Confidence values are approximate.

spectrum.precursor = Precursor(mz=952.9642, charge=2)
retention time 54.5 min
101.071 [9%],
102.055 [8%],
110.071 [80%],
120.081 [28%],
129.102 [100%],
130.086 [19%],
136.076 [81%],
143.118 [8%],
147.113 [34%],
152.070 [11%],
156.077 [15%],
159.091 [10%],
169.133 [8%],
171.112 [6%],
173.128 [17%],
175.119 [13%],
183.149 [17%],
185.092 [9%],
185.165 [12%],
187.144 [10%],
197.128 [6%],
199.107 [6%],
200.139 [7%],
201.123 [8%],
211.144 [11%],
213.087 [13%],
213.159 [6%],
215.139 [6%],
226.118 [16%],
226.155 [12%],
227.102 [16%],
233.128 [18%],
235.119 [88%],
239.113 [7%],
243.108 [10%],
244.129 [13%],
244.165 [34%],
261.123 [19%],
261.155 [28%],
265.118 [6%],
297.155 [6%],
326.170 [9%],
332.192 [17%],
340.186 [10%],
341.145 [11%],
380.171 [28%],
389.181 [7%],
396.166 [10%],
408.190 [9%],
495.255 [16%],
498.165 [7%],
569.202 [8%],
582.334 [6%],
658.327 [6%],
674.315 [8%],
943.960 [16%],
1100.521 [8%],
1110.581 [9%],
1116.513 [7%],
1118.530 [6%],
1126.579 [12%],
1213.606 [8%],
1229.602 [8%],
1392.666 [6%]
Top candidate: HPYFYAP(ox)ELLYYANK - outside chance
Assigned peaks: 147.113 y1 | 261.155 y2 | 332.192 y3 | 495.255 y4 | 658.327 y5 | 1126.579 y9 | 235.119 b2 | 129.102 y1-H2O | 130.086 y1-NH3 | 244.129 y2-NH3 | 380.171 b3-H2O | 1116.513 b9-H2O | 1229.602 b10-H2O | 1392.666 b11-H2O | 943.960 precursor-H2O++ | 185.092 int. AP(ox) | 233.128 int. PY-CO | 261.123 int. PY | 408.190 int. PYF | 102.055 immonium E | 110.071 immonium H | 120.081 immonium F | 136.076 immonium Y

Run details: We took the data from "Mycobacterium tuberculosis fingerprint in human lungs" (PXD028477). Organisms in this study: Homo sapiens and Mycobacterium tuberculosis H37Rv. EBC lyophilised; 35 µg protein in 5% SDS, TCEP/chloroacetamide, S-Trap trypsin digestion; nanoLC C18 50 cm, 60 min gradient, Q Exactive HF-X DDA top12 HCD; Mascot search against human and M. tuberculosis H37Rv. Conditions of this sample: material: exhaled breath condensate; extract: total protein, trypsin digest. Proteolytic enzyme: trypsin. Which instrument? Q Exactive HF-X.